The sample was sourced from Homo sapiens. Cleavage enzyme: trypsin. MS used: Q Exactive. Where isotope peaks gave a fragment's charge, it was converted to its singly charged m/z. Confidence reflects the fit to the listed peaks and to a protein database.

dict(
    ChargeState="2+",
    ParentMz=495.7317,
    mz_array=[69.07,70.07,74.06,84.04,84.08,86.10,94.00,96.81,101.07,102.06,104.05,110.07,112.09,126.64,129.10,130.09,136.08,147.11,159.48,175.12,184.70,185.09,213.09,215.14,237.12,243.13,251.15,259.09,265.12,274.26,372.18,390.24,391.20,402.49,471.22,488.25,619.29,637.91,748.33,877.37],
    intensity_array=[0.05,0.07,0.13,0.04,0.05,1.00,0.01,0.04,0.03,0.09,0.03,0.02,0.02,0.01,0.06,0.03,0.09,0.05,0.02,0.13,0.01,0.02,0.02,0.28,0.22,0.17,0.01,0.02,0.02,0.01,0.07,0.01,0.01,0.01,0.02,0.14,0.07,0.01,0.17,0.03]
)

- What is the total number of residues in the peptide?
  A total of 8 residues.

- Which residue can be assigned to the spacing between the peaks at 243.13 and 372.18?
  It works out to 129.05, which fits glutamate (E) (residue mass 129.04).

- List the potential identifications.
  IEEMPSER
P(correct): 99%

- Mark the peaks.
  70.07 → imm P
84.04 → imm E-H2O
86.10 → imm L/I
102.06 → imm E
104.05 → imm M
112.09 → imm R-NH3
175.12 → y1
185.09 → internal-PS
215.14 → a2
243.13 → b2
259.09 → internal-EE
372.18 → b3
391.20 → y3
471.22 → y4-NH3
488.25 → y4
619.29 → y5
748.33 → y6
877.37 → y7

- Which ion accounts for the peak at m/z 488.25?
  mz=488.25; ion=y4; description=the last 4 residues (PSER), charge 1+